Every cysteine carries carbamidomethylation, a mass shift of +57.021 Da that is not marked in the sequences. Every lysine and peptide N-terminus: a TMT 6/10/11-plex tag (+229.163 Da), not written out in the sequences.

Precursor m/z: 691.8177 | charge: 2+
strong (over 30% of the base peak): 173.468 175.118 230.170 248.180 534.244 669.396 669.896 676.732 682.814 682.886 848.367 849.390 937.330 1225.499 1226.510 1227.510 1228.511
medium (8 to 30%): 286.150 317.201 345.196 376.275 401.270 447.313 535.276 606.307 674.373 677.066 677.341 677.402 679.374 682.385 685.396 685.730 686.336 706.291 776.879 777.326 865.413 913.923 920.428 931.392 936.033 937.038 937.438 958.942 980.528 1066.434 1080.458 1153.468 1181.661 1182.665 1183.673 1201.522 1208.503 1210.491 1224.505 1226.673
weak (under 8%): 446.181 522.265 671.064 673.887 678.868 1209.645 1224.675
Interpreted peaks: [(175.118, "y1 +R"), (534.244, "y4 +ACQ"), (706.291, "y6 +GD"), (777.326, "y7 +A"), (848.367, "y8 +A"), (1066.434, "y9 +W(+31.99)"), (317.201, "b1 +S"), (606.307, "b3 +W(+31.99)A"), (677.341, "b4 +A"), (849.390, "b6 +GD"), (920.428, "b7 +A"), (1080.458, "b8 +C"), (286.150, "y2-NH3"), (446.181, "y3-NH3"), (682.814, "parent-H2O++"), (230.170, "intact tag")]
Best match: SW(+31.99)AAGDACQR - 0.90
Mods: dioxidation on W2
Elemental formula: C53[13C]4H88N17[15N]O20S
Calculated mass: 1381.6248 Da
Error: -2.8 ppm
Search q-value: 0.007
Source protein: 2-methylcitrate dehydratase-like protein (CTHT_0013170, G0S1D1)
Location: 295-304
Protein's organism: Chaetomium thermophilum
Residues whose order the peaks leave open: G5-D6

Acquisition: In terms of species, the sample is from Thermochaetoides thermophila. Experimental condition: strain: CGMCC 3.17990; material: mycelium; medium: CCM medium; time: 3 days growth; temperature: 30, 50 and 55 °C mixed in one TMT set; fraction: 11. Cleaved with trypsin. Note that the data were acquired on Q Exactive Plus with HCD fragmentation.